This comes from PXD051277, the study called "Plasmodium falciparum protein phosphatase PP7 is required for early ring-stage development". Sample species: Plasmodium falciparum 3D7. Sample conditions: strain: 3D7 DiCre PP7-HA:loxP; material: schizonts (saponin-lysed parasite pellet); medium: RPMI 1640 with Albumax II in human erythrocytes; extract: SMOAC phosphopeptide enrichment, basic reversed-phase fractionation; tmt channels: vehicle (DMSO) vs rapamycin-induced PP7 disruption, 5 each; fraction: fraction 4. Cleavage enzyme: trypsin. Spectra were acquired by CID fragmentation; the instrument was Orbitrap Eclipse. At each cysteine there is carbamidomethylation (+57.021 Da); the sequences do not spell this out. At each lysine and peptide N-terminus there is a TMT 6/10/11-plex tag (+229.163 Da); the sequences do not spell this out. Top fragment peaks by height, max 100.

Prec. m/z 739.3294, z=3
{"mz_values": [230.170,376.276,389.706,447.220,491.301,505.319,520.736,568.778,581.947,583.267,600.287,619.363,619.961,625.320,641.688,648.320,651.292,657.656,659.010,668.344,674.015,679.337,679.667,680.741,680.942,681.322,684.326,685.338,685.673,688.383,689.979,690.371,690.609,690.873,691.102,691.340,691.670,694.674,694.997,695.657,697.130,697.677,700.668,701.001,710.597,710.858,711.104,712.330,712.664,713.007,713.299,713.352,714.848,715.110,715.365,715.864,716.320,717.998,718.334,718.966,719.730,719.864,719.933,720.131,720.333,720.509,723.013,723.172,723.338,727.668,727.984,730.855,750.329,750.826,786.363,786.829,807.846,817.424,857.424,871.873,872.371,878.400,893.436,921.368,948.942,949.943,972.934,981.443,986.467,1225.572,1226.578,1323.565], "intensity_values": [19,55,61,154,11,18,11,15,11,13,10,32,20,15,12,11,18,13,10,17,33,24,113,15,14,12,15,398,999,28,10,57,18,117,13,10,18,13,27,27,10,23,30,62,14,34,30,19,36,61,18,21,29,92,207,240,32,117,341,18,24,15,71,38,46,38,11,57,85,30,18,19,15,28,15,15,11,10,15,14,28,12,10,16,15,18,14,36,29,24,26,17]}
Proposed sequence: NYRDDM(+15.99)FNES(+79.97)NEK
Estimated probability: 90%
Modifications: oxidation on M6 and phosphorylation on S10; Molecular formula: C84[13C]8H141N22[15N]2O35PS; Monoisotopic mass: 2214.9659 Da; Precursor mass error: +0.2 ppm; Intensity explained: 14%; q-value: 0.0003; Source protein: Phosphoinositide-binding protein, putative (PF3D7_0720700, Q8IBP4); Protein positions: 1845-1857; Species: Plasmodium falciparum; Observed mass: 2214.966 Da; Order not fixed by the main ion series: N1-D4, F7-N8
Marked peaks:
376.276	y1+
505.319	y2+
619.363	y3+
786.363	y4+
1323.565	y8+
389.706	b4++
893.436	b5+
447.220	b5++
520.736	b6++
651.292	b8++
688.383	y4-H3PO4+
817.424	y5-H3PO4+
1225.572	y8-H3PO4+
750.329	b10-H3PO4++
871.873	b12-H3PO4++
717.998	precursor-CH4SO+++
230.170	cleaved tag
872.371	b12-H3PO4++ isotope
1226.578	y8-H3PO4+ isotope